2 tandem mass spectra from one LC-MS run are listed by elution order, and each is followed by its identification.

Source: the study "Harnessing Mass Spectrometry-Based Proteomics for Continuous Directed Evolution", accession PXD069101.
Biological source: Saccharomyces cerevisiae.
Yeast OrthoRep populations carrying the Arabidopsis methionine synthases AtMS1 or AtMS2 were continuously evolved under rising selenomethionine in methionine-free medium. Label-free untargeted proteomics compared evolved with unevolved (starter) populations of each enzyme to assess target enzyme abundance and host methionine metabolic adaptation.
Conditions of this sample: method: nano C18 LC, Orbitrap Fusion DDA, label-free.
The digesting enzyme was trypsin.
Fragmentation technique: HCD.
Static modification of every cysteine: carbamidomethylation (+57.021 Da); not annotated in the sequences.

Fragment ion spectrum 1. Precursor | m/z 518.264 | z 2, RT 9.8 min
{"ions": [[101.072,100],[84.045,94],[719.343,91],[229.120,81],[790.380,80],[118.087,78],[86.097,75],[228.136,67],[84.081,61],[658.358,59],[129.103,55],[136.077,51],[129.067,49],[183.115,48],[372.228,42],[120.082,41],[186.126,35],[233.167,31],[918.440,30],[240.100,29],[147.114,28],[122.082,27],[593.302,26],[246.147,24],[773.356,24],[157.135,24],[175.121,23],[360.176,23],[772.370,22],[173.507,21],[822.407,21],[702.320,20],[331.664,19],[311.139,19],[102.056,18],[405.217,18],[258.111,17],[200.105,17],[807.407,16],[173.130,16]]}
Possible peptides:
1. KFEEQGAQV (secure, 99%)
Monoisotopic mass: 1034.5033 Da
Share of listed intensity explained: 55%
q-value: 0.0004
Peak labels:
101.07  Q immonium
84.05  E-H2O immonium
719.34  b6
229.12  y2-NH3
790.38  b7
118.09  y1
228.14  y2-H2O
84.08  K-NH3 immonium
120.08  F immonium
918.44  b8
246.15  y2
773.36  b7-NH3
360.18  b6^2+
772.37  b7-H2O
702.32  b6-NH3
331.66  b5^2+
102.06  E immonium
405.22  b3

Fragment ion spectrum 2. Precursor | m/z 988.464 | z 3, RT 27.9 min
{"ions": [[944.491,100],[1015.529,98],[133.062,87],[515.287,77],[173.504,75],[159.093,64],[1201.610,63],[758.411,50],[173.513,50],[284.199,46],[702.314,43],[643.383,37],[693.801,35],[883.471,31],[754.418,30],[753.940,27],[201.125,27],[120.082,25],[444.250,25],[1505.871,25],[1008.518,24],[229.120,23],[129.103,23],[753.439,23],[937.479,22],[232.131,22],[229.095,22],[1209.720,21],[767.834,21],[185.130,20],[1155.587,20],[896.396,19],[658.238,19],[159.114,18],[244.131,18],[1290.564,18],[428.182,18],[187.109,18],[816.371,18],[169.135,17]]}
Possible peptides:
1. LDPTNDDDKEFINNMWAWDKPVSVN (secure, 99%)
Monoisotopic mass: 2962.3443 Da
Share of listed intensity explained: 58%
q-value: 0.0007
Peak labels:
944.49  y8
1015.53  y9
133.06  y1
515.29  y5
159.09  W immonium
1201.61  y10
758.41  y7
643.38  y6
201.13  a2
120.08  F immonium
229.12  b2
232.13  y2
229.10  int(NN)
658.24  int(PTNDDD)
159.11  int(VS-CO)
244.13  int(DK)
1290.56  b11
428.18  int(DPTN)
187.11  int(VS)
816.37  b14^2+